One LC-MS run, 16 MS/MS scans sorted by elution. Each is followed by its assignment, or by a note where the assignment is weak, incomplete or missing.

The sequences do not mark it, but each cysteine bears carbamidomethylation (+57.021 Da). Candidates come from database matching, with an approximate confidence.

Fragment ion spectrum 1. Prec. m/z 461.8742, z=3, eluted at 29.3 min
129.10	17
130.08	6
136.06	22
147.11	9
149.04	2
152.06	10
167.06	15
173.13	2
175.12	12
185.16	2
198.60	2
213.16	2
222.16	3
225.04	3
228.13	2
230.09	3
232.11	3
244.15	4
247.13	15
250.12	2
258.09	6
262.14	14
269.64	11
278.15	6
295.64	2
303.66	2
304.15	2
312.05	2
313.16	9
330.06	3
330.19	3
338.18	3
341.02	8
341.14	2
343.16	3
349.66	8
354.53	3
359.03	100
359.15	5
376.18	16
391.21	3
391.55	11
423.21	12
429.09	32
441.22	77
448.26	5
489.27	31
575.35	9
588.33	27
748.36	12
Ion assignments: 147.11: y1 +K; 262.14: y2 +D; 376.18: y3 +N; 489.27: y4 +L; 588.33: y5 +V; 748.36: y6 +C; 423.21: y7^2 +P; 129.10: y1-18; 130.08: y1-17; 359.15: y3-17; 313.16: b3-98; 441.22: b4-98; 269.64: b5-98^2; 349.66: b6-98^2; 185.16: int(VL-28); 213.16: int(VL); 228.13: int(LN); 230.09: int(PC-28); 258.09: int(PC); 343.16: int(LND)
Peptide matches:
1. SRS[+79.9663]QPCVLNDK (prob. 65%)
2. S[+79.9663]RSQPCVLNDK (prob. 30%)
Positional isomers that this scan does not fully resolve.

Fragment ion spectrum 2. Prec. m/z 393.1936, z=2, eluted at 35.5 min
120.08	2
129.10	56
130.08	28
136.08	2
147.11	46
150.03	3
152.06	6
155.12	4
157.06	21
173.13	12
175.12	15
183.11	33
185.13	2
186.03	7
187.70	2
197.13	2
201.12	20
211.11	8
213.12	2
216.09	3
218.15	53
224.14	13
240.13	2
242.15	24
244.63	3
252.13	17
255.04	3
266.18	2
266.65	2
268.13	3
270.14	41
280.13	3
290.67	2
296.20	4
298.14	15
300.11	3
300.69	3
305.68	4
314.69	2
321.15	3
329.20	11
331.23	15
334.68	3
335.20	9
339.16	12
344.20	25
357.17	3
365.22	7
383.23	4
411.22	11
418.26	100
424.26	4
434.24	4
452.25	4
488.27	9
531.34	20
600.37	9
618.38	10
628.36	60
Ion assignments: 147.11: y1 +K; 218.15: y2 +A; 331.23: y3 +L; 418.26: y4 +S; 531.34: y5 +L; 266.18: y5^2; 618.38: y6 +S; 255.04: b2 +S[+79.9663]S; 129.10: y1-18; 130.08: y1-17; 201.12: y2-17; 600.37: y6-18; 300.69: y6-18^2; 157.06: b2-98; 270.14: b3-98; 357.17: b4-98; 344.20: parent-98^2
Peptide matches:
1. S[+79.9663]SLSLAK (prob. 55%)
2. SS[+79.9663]LSLAK (prob. 45%)
Positional isomers that this scan does not fully resolve.

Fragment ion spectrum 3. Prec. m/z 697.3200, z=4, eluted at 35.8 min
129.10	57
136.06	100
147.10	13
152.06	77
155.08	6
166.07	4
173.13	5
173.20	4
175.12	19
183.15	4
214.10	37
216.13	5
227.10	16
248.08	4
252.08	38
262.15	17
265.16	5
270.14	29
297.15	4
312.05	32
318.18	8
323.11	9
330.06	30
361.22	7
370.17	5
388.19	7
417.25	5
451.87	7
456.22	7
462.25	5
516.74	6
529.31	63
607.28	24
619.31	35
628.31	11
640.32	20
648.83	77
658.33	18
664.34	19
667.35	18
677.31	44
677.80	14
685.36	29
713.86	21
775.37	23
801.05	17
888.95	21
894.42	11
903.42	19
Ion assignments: 175.12: y1 +R; 262.15: y2 +S; 361.22: y3 +V; 529.31: y5 +PA; 265.16: y5^2; 456.22: y8^2 +KSS[+79.9663]; 677.31: y12^2; 451.87: y12^3; 685.36: y7-98; 628.31: y12-98^2; 270.14: b3-18; 297.15: int(PAQ); 607.28: int(PLDHGS)
Peptide matches:
1. SSLPLDHGSPAQENPESEKSS[+79.9663]PAVSR (prob. 70%)
2. SSLPLDHGSPAQENPESEKS[+79.9663]SPAVSR (prob. 20%)
Positional isomers that this scan does not fully resolve.

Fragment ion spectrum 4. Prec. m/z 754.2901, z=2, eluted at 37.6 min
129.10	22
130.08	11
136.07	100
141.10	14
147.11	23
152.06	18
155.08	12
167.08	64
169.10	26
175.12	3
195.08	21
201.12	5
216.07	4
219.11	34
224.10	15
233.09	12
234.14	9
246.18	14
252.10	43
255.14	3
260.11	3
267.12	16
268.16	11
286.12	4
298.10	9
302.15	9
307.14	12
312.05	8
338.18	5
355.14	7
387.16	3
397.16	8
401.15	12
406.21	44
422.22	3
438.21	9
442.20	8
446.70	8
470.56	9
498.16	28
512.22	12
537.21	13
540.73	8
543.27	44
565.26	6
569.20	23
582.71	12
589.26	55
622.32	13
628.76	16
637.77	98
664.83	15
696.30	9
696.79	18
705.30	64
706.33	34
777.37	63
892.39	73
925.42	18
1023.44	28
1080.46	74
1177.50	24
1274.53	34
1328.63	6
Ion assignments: 147.11: y1 +K; 246.18: y2 +V; 406.21: y3 +C; 543.27: y4 +H; 706.33: y5 +Y; 777.37: y6 +A; 892.39: y7 +D; 446.70: y7^2; 1023.44: y8 +M; 512.22: y8^2; 1080.46: y9 +G; 540.73: y9^2; 1177.50: y10 +P; 589.26: y10^2; 129.10: y1-18; 130.08: y1-17; 233.09: b2-98; 387.16: b4-98; 582.71: b10-98^2; 705.30: parent-98^2; 155.08: int(PG); 260.11: int(CV); 286.12: int(PGM); 298.10: int(HC); 397.16: int(HCV); 401.15: int(PGMD); 136.07: immonium Y
Peptide matches:
1. YS[+79.9663]PGMDAYHCVK (prob. 99%)
Formula: C62H91N16O22PS2
Intensity explained: 54%

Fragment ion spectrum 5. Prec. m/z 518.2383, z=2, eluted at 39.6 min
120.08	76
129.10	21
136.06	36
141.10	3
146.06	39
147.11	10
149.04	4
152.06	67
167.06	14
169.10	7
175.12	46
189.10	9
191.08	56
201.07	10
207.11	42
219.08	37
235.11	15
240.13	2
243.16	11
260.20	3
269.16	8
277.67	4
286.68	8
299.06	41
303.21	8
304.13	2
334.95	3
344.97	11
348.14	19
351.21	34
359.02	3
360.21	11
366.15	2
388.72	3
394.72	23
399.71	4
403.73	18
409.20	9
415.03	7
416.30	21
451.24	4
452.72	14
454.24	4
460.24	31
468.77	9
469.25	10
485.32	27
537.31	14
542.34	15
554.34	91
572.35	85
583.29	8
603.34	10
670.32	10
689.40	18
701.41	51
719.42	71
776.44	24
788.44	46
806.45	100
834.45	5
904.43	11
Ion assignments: 175.12: y1 +R; 303.21: y2 +K; 416.30: y3 +L; 583.29: y4 +S[+79.9663]; 670.32: y5 +S; 409.20: y6^2 +F; 904.43: y7 +S; 452.72: y7^2; 219.08: b2 +MS; 366.15: b3 +F; 485.32: y4-98; 243.16: y4-98^2; 572.35: y5-98; 286.68: y5-98^2; 719.42: y6-98; 360.21: y6-98^2; 806.45: y7-98; 403.73: y7-98^2; 201.07: b2-18; 348.14: b3-18; 191.08: a2; 469.25: parent-98^2; 207.11: int(SF-28); 235.11: int(SF); 120.08: immonium F
Peptide matches:
1. MSFSS[+79.9663]LKR (prob. 99%)
Formula: C41H71N12O15PS
Intensity explained: 52%
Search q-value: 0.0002

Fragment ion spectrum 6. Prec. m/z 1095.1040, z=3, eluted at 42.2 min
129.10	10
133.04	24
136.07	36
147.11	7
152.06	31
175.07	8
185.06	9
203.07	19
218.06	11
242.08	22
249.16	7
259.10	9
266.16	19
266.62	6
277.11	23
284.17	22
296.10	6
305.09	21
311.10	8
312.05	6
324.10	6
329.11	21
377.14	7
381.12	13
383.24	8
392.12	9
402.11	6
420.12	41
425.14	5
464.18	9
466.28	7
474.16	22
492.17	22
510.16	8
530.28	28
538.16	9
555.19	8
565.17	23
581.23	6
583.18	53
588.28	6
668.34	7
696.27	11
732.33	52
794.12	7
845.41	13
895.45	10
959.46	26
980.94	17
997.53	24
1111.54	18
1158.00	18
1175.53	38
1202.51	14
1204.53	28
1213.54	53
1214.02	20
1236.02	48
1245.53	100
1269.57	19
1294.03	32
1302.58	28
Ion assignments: 147.11: y1 +K; 284.17: y2 +H; 383.24: y3 +V; 530.28: y4 +M[+15.9949]; 732.33: y6 +SD; 845.41: y7 +L; 959.46: y8 +N; 1175.53: y10 +SE; 588.28: y10^2; 980.94: y17^2; 203.07: b2 +DS; 420.12: b4 +GC; 583.18: b5 +Y; 696.27: b6 +I; 129.10: y1-18; 266.16: y2-18; 466.28: y4-64; 1111.54: y10-64; 1245.53: y23-98^2; 185.06: b2-18; 242.08: b3-18; 402.11: b4-18; 565.17: b5-18; 175.07: a2; 392.12: a4; 555.19: a5; 218.06: int(GC); 259.10: int(GNS); 296.10: int(CY-28); 305.09: int(SGC); 324.10: int(CY); 381.12: int(GCY); 133.04: immonium C(cam)
Peptide matches:
1. DSGCYISS[+79.9663]GNSDNGKEDLESENLSDM[+15.9949]VHK (prob. 35%)
2. DSGCYISSGNS[+79.9663]DNGKEDLESENLSDM[+15.9949]VHK (prob. 25%)
3. DSGCYIS[+79.9663]SGNSDNGKEDLESENLSDM[+15.9949]VHK (prob. 25%)
Positional isomers that this scan does not fully resolve.

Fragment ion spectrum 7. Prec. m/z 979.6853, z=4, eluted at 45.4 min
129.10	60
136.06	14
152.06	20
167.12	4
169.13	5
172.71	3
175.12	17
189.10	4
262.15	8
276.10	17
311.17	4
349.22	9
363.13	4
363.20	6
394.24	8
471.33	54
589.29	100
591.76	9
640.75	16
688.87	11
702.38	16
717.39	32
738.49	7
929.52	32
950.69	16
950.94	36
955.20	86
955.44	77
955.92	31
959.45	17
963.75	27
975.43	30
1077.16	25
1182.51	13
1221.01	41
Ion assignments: 175.12: y1 +R; 262.15: y2 +S; 363.20: y3 +T; 640.75: y11^2; 589.29: b5; 702.38: b6 +L; 929.52: b8 +NI; 688.87: b12^2; 717.39: b13^2 +G; 1182.51: y11-98; 591.76: y11-98^2; 955.20: parent-98^4; 975.43: parent-17^4; 311.17: int(PVN); 955.44: parent-98^4 iso1
Peptide matches:
1. KMELSLNIPVNHGPQEESCGSSQLHENSGS[+79.9663]PETSR (prob. 75%)
2. KMELSLNIPVNHGPQEESCGSSQLHENS[+79.9663]GSPETSR (prob. 15%)
Positional isomers that this scan does not fully resolve.

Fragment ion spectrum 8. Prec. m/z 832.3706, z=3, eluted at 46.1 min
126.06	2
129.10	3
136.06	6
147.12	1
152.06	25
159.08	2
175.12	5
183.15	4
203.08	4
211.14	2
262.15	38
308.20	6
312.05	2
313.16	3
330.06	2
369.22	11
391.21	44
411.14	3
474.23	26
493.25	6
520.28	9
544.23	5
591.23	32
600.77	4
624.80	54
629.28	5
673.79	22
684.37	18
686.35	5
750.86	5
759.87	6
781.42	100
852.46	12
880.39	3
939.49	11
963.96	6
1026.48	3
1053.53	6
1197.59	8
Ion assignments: 175.12: y1 +R; 262.15: y2 +S; 474.23: y4 +PD; 684.37: y6 +PI; 781.42: y7 +P; 391.21: y7^2; 852.46: y8 +A; 939.49: y9 +S; 1053.53: y10 +N; 1197.59: y12 +GS; 411.14: b3 +SRS[+79.9663]; 313.16: b3-98; 591.23: b5-98; 544.23: b11-98^2; 600.77: b12-98^2; 629.28: b13-98^2; 159.08: int(SA); 183.15: int(PI-28); 211.14: int(PI); 308.20: int(PPI); 520.28: int(PPIPD)
Peptide matches:
1. SRS[+79.9663]PT[+79.9663]PPSSAGLGSNSAPPIPDSR (prob. 60%)
2. S[+79.9663]RSPT[+79.9663]PPSSAGLGSNSAPPIPDSR (prob. 20%)
3. SRS[+79.9663]PTPPSS[+79.9663]AGLGSNSAPPIPDSR (prob. 5%)
4. SRS[+79.9663]PTPPS[+79.9663]SAGLGSNSAPPIPDSR (prob. 5%)
Positional isomers that this scan does not fully resolve.

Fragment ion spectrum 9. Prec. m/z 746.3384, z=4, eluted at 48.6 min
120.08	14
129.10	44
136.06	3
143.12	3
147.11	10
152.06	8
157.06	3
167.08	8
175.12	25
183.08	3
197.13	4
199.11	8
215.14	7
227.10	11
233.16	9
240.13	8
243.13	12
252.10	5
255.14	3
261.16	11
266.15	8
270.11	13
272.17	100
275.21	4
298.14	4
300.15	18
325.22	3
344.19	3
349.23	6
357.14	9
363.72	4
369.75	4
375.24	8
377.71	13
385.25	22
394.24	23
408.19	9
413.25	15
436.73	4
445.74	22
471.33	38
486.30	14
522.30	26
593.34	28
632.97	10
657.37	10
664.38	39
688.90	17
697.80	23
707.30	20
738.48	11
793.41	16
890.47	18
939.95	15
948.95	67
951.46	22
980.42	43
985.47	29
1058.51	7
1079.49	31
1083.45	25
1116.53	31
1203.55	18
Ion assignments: 175.12: y1 +R; 375.24: y3 +LS; 522.30: y4 +F; 593.34: y5 +A; 664.38: y6 +A; 890.47: y8 +PE; 445.74: y8^2; 707.30: y13^2; 436.73: y8-18^2; 240.13: b2-18; 980.42: b17-18^2; 298.14: int(PEA); 120.08: immonium F
Peptide matches:
1. KEKPELS[+79.9663]EPSHLNGPS[+79.9663]SDPEAAFLSR (prob. 20%)
2. KEKPELSEPS[+79.9663]HLNGPS[+79.9663]SDPEAAFLSR (prob. 20%)
3. KEKPELS[+79.9663]EPSHLNGPSS[+79.9663]DPEAAFLSR (prob. 15%)
4. KEKPELSEPS[+79.9663]HLNGPSS[+79.9663]DPEAAFLSR (prob. 15%)
5. other (prob. 30%)
Positional isomers that this scan does not fully resolve.

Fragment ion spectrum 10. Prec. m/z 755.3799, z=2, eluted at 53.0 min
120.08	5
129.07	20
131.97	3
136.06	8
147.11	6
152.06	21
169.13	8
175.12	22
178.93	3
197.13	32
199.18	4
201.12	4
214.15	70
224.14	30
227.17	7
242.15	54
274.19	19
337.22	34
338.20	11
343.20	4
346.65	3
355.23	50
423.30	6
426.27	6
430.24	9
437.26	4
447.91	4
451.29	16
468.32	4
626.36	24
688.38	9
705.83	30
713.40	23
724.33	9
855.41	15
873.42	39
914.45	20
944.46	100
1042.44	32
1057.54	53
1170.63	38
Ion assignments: 175.12: y1 +R; 274.19: y2 +V; 724.33: y6; 1042.44: y9 +ACS; 242.15: b2 +QI; 355.23: b3 +L; 468.32: b4 +I; 343.20: y3-98; 430.24: y4-98; 626.36: y6-98; 713.40: y7-98; 873.42: y8-98; 944.46: y9-98; 1057.54: y10-98; 1170.63: y11-98; 224.14: b2-18; 337.22: b3-18; 338.20: b3-17; 451.29: b4-17; 214.15: a2; 169.13: int(PV-28); 197.13: int(PV); 199.18: int(IL-28); 227.17: int(IL)
Peptide matches:
1. QILIACSPVSS[+79.9663]VR (prob. 85%)
2. QILIACSPVS[+79.9663]SVR (prob. 15%)
Positional isomers that this scan does not fully resolve.
Formula: C61H109N18O22PS
Intensity explained: 81%

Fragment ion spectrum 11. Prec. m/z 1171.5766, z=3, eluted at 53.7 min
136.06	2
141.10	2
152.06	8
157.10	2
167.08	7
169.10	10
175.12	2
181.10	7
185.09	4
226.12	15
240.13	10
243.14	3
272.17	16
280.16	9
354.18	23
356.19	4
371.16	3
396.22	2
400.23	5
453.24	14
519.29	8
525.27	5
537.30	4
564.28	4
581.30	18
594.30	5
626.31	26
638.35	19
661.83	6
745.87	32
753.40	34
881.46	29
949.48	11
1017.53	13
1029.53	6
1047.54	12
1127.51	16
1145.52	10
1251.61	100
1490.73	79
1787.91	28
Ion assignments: 175.12: y1 +R; 272.17: y2 +P; 400.23: y3 +Q; 753.40: y6 +PQQ; 881.46: y7 +Q; 1251.61: y11; 626.31: y11^2; 661.83: y12^2 +A; 1490.73: y14 +PA; 745.87: y14^2; 1787.91: y17 +PSL; 525.27: b5; 1145.52: b10; 949.48: y18-18^2; 1047.54: b10-98; 1127.51: b10-18; 141.10: int(PA-28); 157.10: int(PS-28); 167.08: int(PS-18); 169.10: int(PA); 185.09: int(PS); 226.12: int(PQ); 240.13: int(PAA); 354.18: int(PQQ); 356.19: int(QQV); 371.16: int(PSAD); 453.24: int(PQQV); 537.30: int(PSLPAA); 581.30: int(PQQVQ)
Peptide matches:
1. QTPTPPTT[+79.9663]QLPQQVQPSLPAAPSADQPQQQPR (prob. 30%)
2. QTPTPPT[+79.9663]TQLPQQVQPSLPAAPSADQPQQQPR (prob. 25%)
3. QTPT[+79.9663]PPTTQLPQQVQPSLPAAPSADQPQQQPR (prob. 20%)
4. QT[+79.9663]PTPPTTQLPQQVQPSLPAAPSADQPQQQPR (prob. 15%)
Positional isomers that this scan does not fully resolve.

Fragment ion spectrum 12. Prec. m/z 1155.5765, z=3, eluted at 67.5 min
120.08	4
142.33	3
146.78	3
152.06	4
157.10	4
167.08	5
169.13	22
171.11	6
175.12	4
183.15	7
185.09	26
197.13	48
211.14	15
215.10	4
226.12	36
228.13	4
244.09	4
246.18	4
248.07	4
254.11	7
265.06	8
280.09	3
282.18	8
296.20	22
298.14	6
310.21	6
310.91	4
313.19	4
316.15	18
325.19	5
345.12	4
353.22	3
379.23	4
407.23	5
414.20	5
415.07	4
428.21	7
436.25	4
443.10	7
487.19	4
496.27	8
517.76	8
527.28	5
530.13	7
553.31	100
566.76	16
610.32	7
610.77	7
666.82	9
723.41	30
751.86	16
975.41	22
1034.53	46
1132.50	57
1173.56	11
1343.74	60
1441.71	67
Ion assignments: 175.12: y1 +R; 553.31: y5; 1132.50: y10; 566.76: y10^2; 1441.71: y13 +PVI; 975.41: b9; 1173.56: b11 +VV; 1034.53: y10-98; 517.76: y10-98^2; 1343.74: y13-98; 157.10: int(PS-28); 167.08: int(PS-18); 169.13: int(PV-28); 171.11: int(VA); 183.15: int(IP-28); 185.09: int(PS); 197.13: int(PV); 211.14: int(IP); 226.12: int(QP); 228.13: int(VQ); 244.09: int(NE); 265.06: int(S[+79.9663]P); 296.20: int(PVV); 298.14: int(LSD-18); 310.21: int(IPV); 313.19: int(NVV); 316.15: int(LSD); 325.19: int(VQP); 414.20: int(VAEN); 428.21: int(AENI); 496.27: int(PVVAE)
Peptide matches:
1. ATM[+15.9949]AQNENVVVQPVVAENIPVIPLSDS[+79.9663]PPPSR (prob. 45%)
2. ATM[+15.9949]AQNENVVVQPVVAENIPVIPLS[+79.9663]DSPPPSR (prob. 15%)
3. other (prob. 40%)
Positional isomers that this scan does not fully resolve.

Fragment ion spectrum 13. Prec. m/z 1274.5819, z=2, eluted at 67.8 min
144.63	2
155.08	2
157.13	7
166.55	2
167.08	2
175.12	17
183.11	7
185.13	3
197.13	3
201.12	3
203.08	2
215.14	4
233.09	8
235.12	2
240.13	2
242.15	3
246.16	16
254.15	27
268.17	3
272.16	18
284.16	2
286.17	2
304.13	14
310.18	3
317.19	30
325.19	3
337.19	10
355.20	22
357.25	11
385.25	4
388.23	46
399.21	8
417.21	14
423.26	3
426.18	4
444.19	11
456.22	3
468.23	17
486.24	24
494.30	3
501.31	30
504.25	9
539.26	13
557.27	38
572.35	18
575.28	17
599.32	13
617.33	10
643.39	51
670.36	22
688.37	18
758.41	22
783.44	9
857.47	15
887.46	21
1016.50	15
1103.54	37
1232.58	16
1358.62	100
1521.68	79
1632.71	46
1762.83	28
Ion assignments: 175.12: y1 +R; 246.16: y2 +A; 317.19: y3 +A; 388.23: y4 +A; 501.31: y5 +L; 572.35: y6 +A; 643.39: y7 +A; 758.41: y8 +D; 887.46: y9 +E; 1016.50: y10 +E; 1103.54: y11 +S; 1232.58: y12 +E; 201.12: b2 +LS; 272.16: b3 +A; 385.25: b4 +I; 617.33: b6 +TM; 688.37: b7 +A; 1358.62: y14-98; 1521.68: y15-98; 1762.83: y17-98; 183.11: b2-18; 254.15: b3-18; 599.32: b6-18; 670.36: b7-18; 783.44: b8-18; 357.25: a4; 157.13: int(AI-28); 185.13: int(AI); 197.13: int(IT-18); 203.08: int(MA); 215.14: int(IT); 233.09: int(TM); 242.15: int(LQ); 268.17: int(AIT-18); 286.17: int(AIT); 304.13: int(TMA); 417.21: int(AITM)
Peptide matches:
1. LSAITMALQYGS[+79.9663]ESEEDAALAAAR (prob. 99%)
Formula: C104H171N28O42PS
Intensity explained: 74%

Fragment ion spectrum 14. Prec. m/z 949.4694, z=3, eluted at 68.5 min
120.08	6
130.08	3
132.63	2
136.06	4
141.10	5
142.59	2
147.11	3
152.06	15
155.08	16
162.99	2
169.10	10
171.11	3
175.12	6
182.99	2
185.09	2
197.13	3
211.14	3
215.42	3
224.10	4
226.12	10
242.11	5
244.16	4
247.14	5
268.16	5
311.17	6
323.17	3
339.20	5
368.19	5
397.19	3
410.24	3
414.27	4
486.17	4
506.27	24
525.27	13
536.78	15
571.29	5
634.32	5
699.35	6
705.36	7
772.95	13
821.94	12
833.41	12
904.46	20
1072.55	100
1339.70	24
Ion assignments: 175.12: y1 +R; 506.27: y4 +PSF; 634.32: y5 +Q; 705.36: y6 +A; 833.41: y7 +Q; 904.46: y8 +A; 1072.55: y10 +PA; 536.78: y10^2; 1339.70: y13 +PGL; 185.09: b2 +SP; 242.11: b3 +G; 224.10: b3-18; 571.29: b6-18; 699.35: b7-18; 141.10: int(PA-28); 155.08: int(PG); 169.10: int(PA); 171.11: int(GL); 211.14: int(LP); 226.12: int(QP); 268.16: int(PGL); 339.20: int(PQL); 368.19: int(PAAQ); 410.24: int(PQLA); 525.27: int(PQLAD); 120.08: immonium F
Peptide matches:
1. SPGSIFQPQLADVS[+79.9663]PGLPAAQAQPSFR (prob. 45%)
2. SPGS[+79.9663]IFQPQLADVSPGLPAAQAQPSFR (prob. 35%)
3. S[+79.9663]PGSIFQPQLADVSPGLPAAQAQPSFR (prob. 5%)
Positional isomers that this scan does not fully resolve.

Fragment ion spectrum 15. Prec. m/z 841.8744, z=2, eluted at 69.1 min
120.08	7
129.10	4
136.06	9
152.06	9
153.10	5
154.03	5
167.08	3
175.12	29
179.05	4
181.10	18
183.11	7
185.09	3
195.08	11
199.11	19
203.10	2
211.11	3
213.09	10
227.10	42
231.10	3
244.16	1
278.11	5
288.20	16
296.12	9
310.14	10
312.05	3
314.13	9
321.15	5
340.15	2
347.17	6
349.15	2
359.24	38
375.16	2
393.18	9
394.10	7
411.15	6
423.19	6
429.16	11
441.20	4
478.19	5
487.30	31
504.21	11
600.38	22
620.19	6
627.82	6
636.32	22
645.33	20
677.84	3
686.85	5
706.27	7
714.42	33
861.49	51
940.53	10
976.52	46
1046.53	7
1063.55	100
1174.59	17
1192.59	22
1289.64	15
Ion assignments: 175.12: y1 +R; 288.20: y2 +L; 359.24: y3 +A; 487.30: y4 +Q; 600.38: y5 +L; 714.42: y6 +N; 861.49: y7 +F; 976.52: y8 +D; 1063.55: y9 +S; 1192.59: y10 +E; 1289.64: y11 +P; 645.33: y11^2; 213.09: b2 +[-17.0265]-QT; 394.10: b3 +T[+79.9663]; 620.19: b5 +PE; 1046.53: y9-17; 1174.59: y10-18; 636.32: y11-18^2; 686.85: y12-98^2; 195.08: b2-18; 296.12: b3-98; 393.18: b4-98; 185.09: a2; 199.11: int(PE-28); 227.10: int(PE); 314.13: int(PES); 429.16: int(PESD); 120.08: immonium F
Peptide matches:
1. [-17.0265]-QTT[+79.9663]PESDFNLQALR (prob. 98%)
Formula: C69H108N19O28P
Intensity explained: 79%
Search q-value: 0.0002

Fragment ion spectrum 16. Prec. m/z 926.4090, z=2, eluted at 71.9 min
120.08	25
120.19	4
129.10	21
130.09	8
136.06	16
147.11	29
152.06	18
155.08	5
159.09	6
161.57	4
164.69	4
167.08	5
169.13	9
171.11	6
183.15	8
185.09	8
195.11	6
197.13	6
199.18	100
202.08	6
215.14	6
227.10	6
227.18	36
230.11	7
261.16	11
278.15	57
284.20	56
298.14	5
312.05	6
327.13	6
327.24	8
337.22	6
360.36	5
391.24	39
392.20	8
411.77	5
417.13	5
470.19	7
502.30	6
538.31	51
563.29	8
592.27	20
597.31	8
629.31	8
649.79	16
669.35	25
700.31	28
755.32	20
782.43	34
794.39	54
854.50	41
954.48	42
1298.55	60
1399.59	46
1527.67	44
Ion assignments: 147.11: y1 +K; 278.15: y2 +M; 391.24: y3 +L; 538.31: y4 +F; 669.35: y5 +M; 782.43: y6 +L; 954.48: y8 +GD; 227.18: b2 +II; 284.20: b3 +G; 129.10: y1-18; 130.09: y1-17; 592.27: y10-98^2; 1298.55: y11-98; 649.79: y11-98^2; 1399.59: y12-98; 700.31: y12-98^2; 1527.67: y14-98; 337.22: b4-18; 199.18: a2; 171.11: int(IG); 230.11: int(GAT); 261.16: int(FL); 392.20: int(LMF); 120.08: immonium F
Peptide matches:
1. IIGATDS[+79.9663]CGDLMFLMK (prob. 99%)
Formula: C76H127N18O27PS3
Intensity explained: 72%

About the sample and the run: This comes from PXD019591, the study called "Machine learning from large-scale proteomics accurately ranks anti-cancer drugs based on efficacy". Material from Homo sapiens was analysed. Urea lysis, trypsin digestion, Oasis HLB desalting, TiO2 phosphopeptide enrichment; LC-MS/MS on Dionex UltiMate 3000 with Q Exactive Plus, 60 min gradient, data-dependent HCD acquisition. Conditions of this sample: material: cancer cell line. Protein digestion was performed with trypsin. The mass spectrometer was Q Exactive Plus.